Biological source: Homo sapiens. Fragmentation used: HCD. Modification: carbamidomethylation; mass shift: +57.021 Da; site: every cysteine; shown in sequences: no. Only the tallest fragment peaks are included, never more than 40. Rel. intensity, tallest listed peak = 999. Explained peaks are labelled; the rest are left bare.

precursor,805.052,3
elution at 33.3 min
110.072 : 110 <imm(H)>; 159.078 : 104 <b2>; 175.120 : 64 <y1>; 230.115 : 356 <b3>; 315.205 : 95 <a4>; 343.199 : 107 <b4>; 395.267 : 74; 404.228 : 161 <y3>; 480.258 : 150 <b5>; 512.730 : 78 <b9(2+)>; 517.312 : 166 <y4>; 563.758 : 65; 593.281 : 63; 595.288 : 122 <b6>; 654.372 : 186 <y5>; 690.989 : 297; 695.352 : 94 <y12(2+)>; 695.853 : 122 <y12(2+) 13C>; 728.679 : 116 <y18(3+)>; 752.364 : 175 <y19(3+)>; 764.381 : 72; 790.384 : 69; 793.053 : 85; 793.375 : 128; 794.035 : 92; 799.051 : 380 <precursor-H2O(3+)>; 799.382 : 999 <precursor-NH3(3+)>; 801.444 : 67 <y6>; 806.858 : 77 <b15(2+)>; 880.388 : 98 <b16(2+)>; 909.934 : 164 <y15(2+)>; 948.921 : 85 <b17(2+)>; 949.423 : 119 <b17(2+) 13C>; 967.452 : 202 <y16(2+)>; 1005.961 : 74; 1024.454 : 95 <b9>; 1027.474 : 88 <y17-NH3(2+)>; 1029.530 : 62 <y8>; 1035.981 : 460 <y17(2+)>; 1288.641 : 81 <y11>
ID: SAAIHDYEHTGTTNNFHIQTR (confident, 99%)
Chemical formula: C103H153N33O35
Cleavages seen: 13 of 20
Protein's organism: Homo sapiens
Residues whose order the peaks leave open: S1-A2, Y7-H9, G11-T13, Q19-T20